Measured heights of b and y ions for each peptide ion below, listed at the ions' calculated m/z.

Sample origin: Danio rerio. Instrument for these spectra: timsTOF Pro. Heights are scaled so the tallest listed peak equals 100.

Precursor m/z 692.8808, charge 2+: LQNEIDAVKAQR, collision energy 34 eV
  242.150  17 b2
  303.178  11 y2
  356.193  17 b3
  374.215  30 y3
  485.235  32 b4
  502.310  27 y4
  598.320  12 b5
  601.378  20 y5
  672.415  58 y6
  713.346  13 b6
  784.384  13 b7
  787.442  100 y7
  883.452  5 b8
  900.526  50 y8
  1011.547  1 b9
  1029.569  14 y9
  1082.584  4 b10
  1143.612  47 y10
  1210.643  1 b11
  1271.670  3 y11

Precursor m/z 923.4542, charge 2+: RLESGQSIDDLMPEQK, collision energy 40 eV
  275.171  6 y2
  399.235  28 b3
  404.214  18 y3
  486.267  30 b4
  501.267  100 y4
  543.289  6 b5
  632.307  34 y5
  671.347  13 b6
  745.391  29 y6
  758.379  29 b7
  860.418  13 y7
  871.463  42 b8
  975.445  22 y8
  986.490  28 b9
  1101.517  9 b10
  1214.601  28 b11
  1345.642  6 b12

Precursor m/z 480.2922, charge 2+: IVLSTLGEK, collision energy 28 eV
  213.160  22 b2
  333.177  13 y3
  446.261  37 y4
  547.309  16 y5
  634.341  21 y6
  747.425  100 y7
  846.493  31 y8

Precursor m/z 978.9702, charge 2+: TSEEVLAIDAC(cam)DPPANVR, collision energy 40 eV
  318.130  32 b3
  388.230  71 y3
  447.172  37 b4
  459.267  79 y4
  546.241  79 b5
  556.320  21 y5
  653.373  100 y6
  659.325  62 b6
  730.362  71 b7
  768.400  32 y7
  843.446  26 b8
  928.431  54 y8
  958.473  43 b9
  999.468  60 y9
  1029.510  44 b10
  1114.495  71 y10
  1189.541  34 b11
  1227.579  31 y11
  1298.616  40 y12
  1304.568  35 b12
  1569.710  28 b15

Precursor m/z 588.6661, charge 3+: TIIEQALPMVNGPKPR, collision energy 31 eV
  215.139  16 b2
  272.172  9 y2
  277.674  8 y5^2
  328.223  21 b3
  334.696  11 y6^2
  384.230  16 y7^2
  400.267  15 y3
  449.750  19 y8^2
  457.266  11 b4
  497.319  19 y4
  498.276  100 y9^2
  554.341  27 y5
  554.818  16 y10^2
  585.324  8 b5
  590.337  24 y11^2
  654.366  25 y12^2
  656.361  18 b6
  668.384  15 y6
  718.888  42 y13^2
  767.452  20 y7
  769.445  7 b7
  775.430  12 y14^2
  795.440  15 b15^2
  898.493  10 y8
  995.545  11 y9
  997.539  14 b9
  1108.630  15 y10
  1179.667  12 y11

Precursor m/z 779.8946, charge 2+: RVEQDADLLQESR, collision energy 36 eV
  256.177  15 b2
  262.151  64 y2
  385.219  39 b3
  519.252  73 y4
  628.305  83 b5
  632.336  49 y5
  699.342  85 b6
  745.420  36 y6
  814.369  36 b7
  860.447  15 y7
  927.453  73 b8
  931.484  56 y8
  1297.638  100 b11

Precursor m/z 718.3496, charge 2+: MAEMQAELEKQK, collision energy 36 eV
  275.171  25 y2
  332.127  100 b3
  403.266  55 y3
  463.168  27 b4
  532.309  36 y4
  591.227  6 b5
  645.393  14 y5
  662.264  22 b6
  774.436  13 y6
  791.306  8 b7
  845.473  85 y7
  973.531  34 y8
  1033.433  11 b9
  1104.572  21 y9
  1233.614  14 y10
  1289.586  20 b11

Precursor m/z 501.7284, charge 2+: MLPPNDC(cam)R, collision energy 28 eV
  245.132  7 b2
  335.150  32 y2
  450.177  3 y3
  564.219  31 y4
  661.272  65 y5
  668.307  4 b6
  758.325  100 y6
  871.409  2 y7

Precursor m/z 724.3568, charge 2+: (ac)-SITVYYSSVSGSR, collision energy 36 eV
  243.134  19 b2
  319.172  40 y3
  344.182  45 b3
  406.204  51 y4
  443.250  56 b4
  505.273  33 y5
  592.305  47 y6
  606.313  41 b5
  679.337  69 y7
  769.377  15 b6
  842.400  54 y8
  856.409  18 b7
  1005.464  100 y9
  1104.532  9 y10
  1205.580  42 y11

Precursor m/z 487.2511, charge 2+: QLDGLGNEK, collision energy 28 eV
  276.155  9 y2
  357.177  6 b3
  390.198  23 y3
  414.198  5 b4
  447.220  100 y4
  527.282  6 b5
  560.304  27 y5
  584.304  2 b6
  617.325  49 y6
  698.347  17 b7
  732.352  77 y7
  827.389  4 b8
  845.436  17 y8

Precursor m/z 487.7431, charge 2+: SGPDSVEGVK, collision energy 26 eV
  242.114  39 b3
  246.181  33 y2
  303.203  47 y3
  357.140  21 b4
  432.245  78 y4
  444.173  40 b5
  531.314  18 y5
  618.346  100 y6
  729.305  25 b8
  733.373  44 y7
  830.425  22 y8
  887.447  91 y9